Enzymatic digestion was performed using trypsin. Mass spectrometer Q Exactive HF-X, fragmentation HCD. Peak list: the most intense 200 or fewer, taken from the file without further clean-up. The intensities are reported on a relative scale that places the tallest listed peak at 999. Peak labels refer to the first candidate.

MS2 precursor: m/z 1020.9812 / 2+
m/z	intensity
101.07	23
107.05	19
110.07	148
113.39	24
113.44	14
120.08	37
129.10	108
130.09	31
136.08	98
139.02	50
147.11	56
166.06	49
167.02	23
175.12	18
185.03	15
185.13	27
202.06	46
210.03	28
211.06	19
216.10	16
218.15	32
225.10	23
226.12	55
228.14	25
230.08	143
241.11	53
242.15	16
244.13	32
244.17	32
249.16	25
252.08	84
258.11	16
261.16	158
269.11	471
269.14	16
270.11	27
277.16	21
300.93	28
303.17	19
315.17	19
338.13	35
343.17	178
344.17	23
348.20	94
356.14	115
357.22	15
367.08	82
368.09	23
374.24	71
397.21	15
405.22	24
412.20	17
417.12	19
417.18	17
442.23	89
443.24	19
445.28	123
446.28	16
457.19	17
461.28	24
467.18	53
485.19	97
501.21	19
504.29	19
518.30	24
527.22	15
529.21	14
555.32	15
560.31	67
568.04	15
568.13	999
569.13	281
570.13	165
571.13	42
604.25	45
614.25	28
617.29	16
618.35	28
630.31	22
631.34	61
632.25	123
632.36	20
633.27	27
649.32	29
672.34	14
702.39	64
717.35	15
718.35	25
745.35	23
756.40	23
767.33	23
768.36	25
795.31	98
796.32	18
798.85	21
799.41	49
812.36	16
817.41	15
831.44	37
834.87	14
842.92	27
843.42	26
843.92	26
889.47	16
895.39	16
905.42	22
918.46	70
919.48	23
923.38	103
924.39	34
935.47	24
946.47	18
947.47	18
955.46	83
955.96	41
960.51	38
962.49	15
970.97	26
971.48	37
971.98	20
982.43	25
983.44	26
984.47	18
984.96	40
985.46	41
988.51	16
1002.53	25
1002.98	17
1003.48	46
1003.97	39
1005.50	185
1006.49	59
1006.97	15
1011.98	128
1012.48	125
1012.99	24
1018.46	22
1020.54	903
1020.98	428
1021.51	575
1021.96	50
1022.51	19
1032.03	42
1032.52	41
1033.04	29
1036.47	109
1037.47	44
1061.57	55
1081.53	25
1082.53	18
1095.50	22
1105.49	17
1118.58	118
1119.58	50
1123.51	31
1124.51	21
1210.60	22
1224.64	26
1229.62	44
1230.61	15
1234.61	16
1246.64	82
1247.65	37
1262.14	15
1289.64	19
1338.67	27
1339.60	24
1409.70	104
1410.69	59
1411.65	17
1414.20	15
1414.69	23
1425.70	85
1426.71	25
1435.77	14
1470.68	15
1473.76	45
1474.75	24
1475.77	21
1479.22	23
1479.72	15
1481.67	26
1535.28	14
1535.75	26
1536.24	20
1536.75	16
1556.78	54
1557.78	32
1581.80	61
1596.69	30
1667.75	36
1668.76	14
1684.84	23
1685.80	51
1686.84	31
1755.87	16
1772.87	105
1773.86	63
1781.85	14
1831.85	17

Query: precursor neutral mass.
The neutral mass is 2039.948 Da, from (m/z − 1.00728) × 2.

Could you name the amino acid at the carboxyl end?
Lysine (K)

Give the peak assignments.
* 147.11 = y1 +K
* 261.16 = y2 +N
* 374.24 = y3 +L
* 445.28 = y4 +A
* 560.31 = y5 +D
* 631.34 = y6 +A
* 702.39 = y7 +A
* 831.44 = y8 +E
* 918.46 = y9 +S
* 1005.50 = y10 +S
* 1118.58 = y11 +L
* 1246.64 = y12 +Q
* 1409.70 = y13 +Y
* 1556.78 = y14 +F
* 1772.87 = y16 +SE
* 955.46 = y17^2 +H
* 269.11 = b2 +MH
* 356.14 = b3 +S
* 485.19 = b4 +E
* 632.25 = b5 +F
* 795.31 = b6 +Y
* 923.38 = b7 +Q
* 1036.47 = b8 +L
* 1123.51 = b9 +S
* 1481.67 = b13
* 1596.69 = b14 +D
* 798.85 = b14^2
* 129.10 = y1-H2O
* 130.09 = y1-NH3
* 244.13 = y2-NH3
* 357.22 = y3-NH3
* 1229.62 = y12-NH3
* 338.13 = b3-H2O
* 467.18 = b4-H2O
* 1018.46 = b8-H2O
* 1105.49 = b9-H2O
* 241.11 = a2
* 457.19 = a4
* 767.33 = a6
* 895.39 = a7
* 1095.50 = a9
* 1011.98 = parent-H2O^2
* 1020.98 = parent^2
* 185.13 = internal AL
* 225.10 = internal HS
* 228.14 = internal LN
* 242.15 = internal QL
* 258.11 = internal AAD
* 405.22 = internal YQL
* 501.21 = internal HSEF
* 527.22 = internal SEFY
* 101.07 = imm Q
* 110.07 = imm H
* 120.08 = imm F
* 136.08 = imm Y
* 270.11 = b2+i
* 446.28 = y4+i
* 796.32 = b6+i
* 924.39 = b7+i
* 955.96 = y17^2+i
* 1006.49 = y10+i
* 1012.48 = parent-H2O^2+i
* 1012.99 = parent-H2O^2+2i
* 1037.47 = b8+i
* 1119.58 = y11+i
* 1124.51 = b9+i
* 1247.65 = y12+i
* 1557.78 = y14+i
* 1773.86 = y16+i

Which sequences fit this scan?
#1 MHSEFYQLSSEAADALNK | very high, 99%

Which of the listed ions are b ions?
b2, b3, b4, b5, b6, b7, b8, b9, b13 and b14.

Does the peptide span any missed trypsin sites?
The peptide contains none.

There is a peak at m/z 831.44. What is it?
The identity of the m/z 831.44 peak is y8: the last 8 residues (EAADALNK), charge 1+.